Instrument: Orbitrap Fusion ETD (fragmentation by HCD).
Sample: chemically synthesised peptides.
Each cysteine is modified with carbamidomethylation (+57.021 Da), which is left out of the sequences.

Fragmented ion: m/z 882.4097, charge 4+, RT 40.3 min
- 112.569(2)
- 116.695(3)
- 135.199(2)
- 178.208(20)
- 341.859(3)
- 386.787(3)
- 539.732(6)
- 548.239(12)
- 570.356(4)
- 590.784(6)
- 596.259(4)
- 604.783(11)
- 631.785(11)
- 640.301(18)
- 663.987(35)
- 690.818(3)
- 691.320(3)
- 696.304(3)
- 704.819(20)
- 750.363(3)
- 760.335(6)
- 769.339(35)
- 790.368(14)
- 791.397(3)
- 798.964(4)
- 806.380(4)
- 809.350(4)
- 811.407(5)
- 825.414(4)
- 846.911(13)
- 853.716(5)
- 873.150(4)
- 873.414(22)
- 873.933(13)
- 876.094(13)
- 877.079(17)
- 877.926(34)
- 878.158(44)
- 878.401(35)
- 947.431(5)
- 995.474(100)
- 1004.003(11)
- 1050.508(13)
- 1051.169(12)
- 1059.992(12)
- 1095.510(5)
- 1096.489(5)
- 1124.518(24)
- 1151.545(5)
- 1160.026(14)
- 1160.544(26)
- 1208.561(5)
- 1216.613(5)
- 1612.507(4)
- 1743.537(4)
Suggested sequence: QLSQHEENELAEEPEALADGLCSM(ox)KLSPPCK
Probability: 60%
Ion assignments: y14++ 790.37, y15++ 846.91, y18++ 995.47, y18+++ 663.99, y19++ 1059.99, y20++ 1124.52, y21++ 1160.03, y22+++ 811.41, b9++ 548.24, b10 1208.56, b10++ 604.78, b11++ 640.30, b12++ 704.82, b13++ 769.34, y16-NH3++ 873.93, y21-NH3++ 1151.55, b9-NH3++ 539.73, b10-NH3++ 596.26, b11-NH3++ 631.79, b12-NH3++ 696.30, b13-H2O++ 760.34, b14-NH3++ 809.35, prec-H2O++++ 877.93, prec-NH3++++ 878.16, prec-NH3++++ iso1 878.40, y21++ iso1 1160.54